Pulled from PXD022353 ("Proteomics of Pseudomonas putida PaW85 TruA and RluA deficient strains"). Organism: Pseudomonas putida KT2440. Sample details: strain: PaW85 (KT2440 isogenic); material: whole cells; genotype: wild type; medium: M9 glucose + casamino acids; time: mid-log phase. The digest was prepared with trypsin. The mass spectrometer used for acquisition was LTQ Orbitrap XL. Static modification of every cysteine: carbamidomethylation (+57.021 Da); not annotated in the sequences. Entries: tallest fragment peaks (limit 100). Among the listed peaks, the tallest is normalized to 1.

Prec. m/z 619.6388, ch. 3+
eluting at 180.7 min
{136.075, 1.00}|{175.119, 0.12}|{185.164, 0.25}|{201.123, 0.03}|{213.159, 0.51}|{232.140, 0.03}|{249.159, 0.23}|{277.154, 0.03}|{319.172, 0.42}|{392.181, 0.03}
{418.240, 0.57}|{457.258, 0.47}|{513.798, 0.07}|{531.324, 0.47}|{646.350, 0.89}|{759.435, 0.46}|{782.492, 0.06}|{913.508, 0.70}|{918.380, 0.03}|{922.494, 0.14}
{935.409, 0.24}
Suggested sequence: LYDTQENAYLDLVSGR (confidence 99%)
Theoretical neutral mass: 1855.8952 Da
Matched intensity: 80%
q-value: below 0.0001
From protein: L-arginine ABC transporter-periplasmic binding subunit (artJ, Q88R52)
Location: 158-173
Taxon: Pseudomonas putida
Order taken from the database: L1-Y2, T4-A8
Assigned peaks: 136.075 [immonium Y], 175.119 [y1+], 185.164 [internal-LV-CO], 213.159 [internal-LV], 232.140 [y2+], 249.159 [a2+], 277.154 [b2+], 319.172 [y3+], 392.181 [b3+], 418.240 [y4+], 531.324 [y5+], 646.350 [y6+], 759.435 [y7+], 918.380 [b8-NH3+], 922.494 [y8+], 935.409 [b8+]